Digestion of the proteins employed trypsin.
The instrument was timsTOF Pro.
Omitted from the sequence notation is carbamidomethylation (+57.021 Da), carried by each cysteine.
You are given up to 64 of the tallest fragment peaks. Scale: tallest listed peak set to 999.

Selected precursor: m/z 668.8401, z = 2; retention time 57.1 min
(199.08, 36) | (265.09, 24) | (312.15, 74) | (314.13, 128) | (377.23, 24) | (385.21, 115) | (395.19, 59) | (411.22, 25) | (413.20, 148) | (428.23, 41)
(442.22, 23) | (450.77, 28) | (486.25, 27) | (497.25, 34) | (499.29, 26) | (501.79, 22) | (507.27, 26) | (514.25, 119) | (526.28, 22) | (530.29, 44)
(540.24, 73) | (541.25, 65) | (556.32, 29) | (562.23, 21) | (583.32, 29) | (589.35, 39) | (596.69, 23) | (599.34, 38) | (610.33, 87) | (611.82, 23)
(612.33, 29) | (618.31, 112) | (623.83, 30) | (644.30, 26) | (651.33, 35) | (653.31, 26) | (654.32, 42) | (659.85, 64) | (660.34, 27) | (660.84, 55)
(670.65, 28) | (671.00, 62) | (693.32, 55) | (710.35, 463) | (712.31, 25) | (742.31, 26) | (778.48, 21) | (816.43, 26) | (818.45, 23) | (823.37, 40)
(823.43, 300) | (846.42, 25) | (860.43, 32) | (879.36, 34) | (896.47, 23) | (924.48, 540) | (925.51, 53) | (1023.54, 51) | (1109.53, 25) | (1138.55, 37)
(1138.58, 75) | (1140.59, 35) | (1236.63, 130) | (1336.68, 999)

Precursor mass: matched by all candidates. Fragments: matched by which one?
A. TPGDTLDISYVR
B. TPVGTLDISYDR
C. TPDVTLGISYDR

TPDVTLGISYDR, candidate C. Ion types: b and y; matched: 2 for A, 4 for B and 11 for C.

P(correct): 99%
Assigned peaks:
parent	1336.68
y8	924.48
y6	710.35
y7	823.43
b4	413.20
b3	314.13
b5	514.25
a4	385.21
y11^2	618.31
y10	1138.58
internal PDV	312.15
y4	540.24
b4-H2O	395.19
y6-NH3	693.32
y9	1023.54
parent-NH3^2	660.34
a5	486.25
y5	653.31